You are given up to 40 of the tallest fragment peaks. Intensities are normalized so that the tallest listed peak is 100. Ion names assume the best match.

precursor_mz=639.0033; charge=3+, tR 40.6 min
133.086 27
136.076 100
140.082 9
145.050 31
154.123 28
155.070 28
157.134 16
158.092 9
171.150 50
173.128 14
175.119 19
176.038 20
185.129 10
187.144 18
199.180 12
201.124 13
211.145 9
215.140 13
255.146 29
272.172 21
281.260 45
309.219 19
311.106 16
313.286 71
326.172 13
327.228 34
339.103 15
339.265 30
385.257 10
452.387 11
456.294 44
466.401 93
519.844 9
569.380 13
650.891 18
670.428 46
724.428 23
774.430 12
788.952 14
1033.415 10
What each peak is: 175.119 y1, 272.172 y2, 385.257 y3, 456.294 y4, 569.380 y5, 670.428 y6, 519.844 y9^2+, 650.891 y11^2+, 724.428 y12^2+, 788.952 y13^2+, 176.038 b1, 339.103 b2, 1033.415 b7, 158.092 y1-NH3, 255.146 y2-NH3, 311.106 a2, 157.134 int(LA-CO), 173.128 int(VT-CO), 185.129 int(LA), 187.144 int(TL-CO), 201.124 int(VT), 211.145 int(LP), 215.140 int(TL), 136.076 Imm-Y
Top hit: [Formyl]-M[Oxidation]YEFFDRLVTLALPR
Estimated probability: 0.85
Mods: formylation on the N-terminus and oxidation on M1
Chemical formula: C89H135N21O24S
Protein: Large ribosomal subunit protein uL5 (rplE, A0A0K2G9J7)
Protein positions: 132-146

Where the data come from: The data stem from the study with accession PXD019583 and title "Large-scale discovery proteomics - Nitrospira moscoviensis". Sample source (organism): Nitrospira moscoviensis. The sample: strain: M-1; genome: NZ_CP011801.1; material: cells; medium: NOB mineral salts medium with nitrite; setting: membrane bioreactor, steady state; extract: membrane protein fraction (DDM solubilised). Proteins were subjected to digestion with trypsin. Acquisition was done on Q Exactive.